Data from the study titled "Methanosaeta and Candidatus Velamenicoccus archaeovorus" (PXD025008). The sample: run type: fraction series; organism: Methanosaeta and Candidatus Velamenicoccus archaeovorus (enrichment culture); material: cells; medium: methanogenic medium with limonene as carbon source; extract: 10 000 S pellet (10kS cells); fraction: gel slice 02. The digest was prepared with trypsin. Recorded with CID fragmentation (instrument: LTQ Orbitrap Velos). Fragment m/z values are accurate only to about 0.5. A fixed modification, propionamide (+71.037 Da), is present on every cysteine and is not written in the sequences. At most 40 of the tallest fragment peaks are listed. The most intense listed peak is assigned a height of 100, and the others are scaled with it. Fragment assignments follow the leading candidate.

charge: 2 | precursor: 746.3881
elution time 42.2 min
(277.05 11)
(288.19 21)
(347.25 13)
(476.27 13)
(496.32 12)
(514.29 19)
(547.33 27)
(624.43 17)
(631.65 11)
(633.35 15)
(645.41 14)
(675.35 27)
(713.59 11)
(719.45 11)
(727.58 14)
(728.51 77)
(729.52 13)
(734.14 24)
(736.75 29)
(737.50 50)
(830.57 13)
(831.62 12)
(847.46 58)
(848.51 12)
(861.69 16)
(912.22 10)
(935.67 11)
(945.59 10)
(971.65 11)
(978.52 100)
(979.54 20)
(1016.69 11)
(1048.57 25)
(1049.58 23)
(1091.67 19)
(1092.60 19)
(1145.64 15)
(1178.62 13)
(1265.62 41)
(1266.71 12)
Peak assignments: 347.25 (y3 +AEK) | 476.27 (y4 +E) | 547.33 (y5 +A) | 675.35 (y6 +Q) | 847.46 (y8 +TA) | 978.52 (y9 +M) | 1091.67 (y10 +L) | 1178.62 (y11 +S) | 1265.62 (y12 +S) | 633.35 (y12^2) | 514.29 (b5) | 645.41 (b6 +M) | 945.59 (b9 +TAQ) | 1016.69 (b10 +A) | 1145.64 (b11 +E) | 496.32 (b5-H2O) | 728.51 (b7-H2O) | 737.50 (p-H2O^2) | 729.52 (b7-H2O+i) | 848.51 (y8+i) | 979.54 (y9+i) | 1266.71 (y12+i)
Ranking:
- LISSLMTAQAEAEK (99%)
Mods: none
Elemental formula: C63H110N16O23S
Calculated monoisotopic mass: 1490.7650 Da
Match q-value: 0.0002
Observed mass: 1490.762 Da